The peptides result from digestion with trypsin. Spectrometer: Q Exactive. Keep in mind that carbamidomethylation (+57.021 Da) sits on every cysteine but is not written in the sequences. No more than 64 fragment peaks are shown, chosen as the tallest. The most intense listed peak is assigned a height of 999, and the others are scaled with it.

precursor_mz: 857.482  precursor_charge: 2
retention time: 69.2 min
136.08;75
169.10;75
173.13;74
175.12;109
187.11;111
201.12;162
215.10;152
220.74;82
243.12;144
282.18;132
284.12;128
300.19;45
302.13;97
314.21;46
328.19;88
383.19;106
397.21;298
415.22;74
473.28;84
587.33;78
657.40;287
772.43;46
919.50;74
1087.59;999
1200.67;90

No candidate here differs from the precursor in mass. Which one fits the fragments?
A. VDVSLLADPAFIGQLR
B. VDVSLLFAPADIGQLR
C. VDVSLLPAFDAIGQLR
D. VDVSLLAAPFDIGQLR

Option C: VDVSLLPAFDAIGQLR.

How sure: 95%
Interpreted peaks: 1087.59 y10; 657.40 y6; 201.12 internal SL; 215.10 b2; 282.18 internal LPA; 284.12 internal DVS-H2O; 187.11 a2; 175.12 y1; 383.19 b4-H2O; 302.13 internal DVS; 1200.67 y11; 473.28 y4; 169.10 internal PA; 173.13 internal SL-CO; 919.50 y8; 415.22 internal DVSL; 314.21 internal SLL; 772.43 y7; 300.19 internal VSL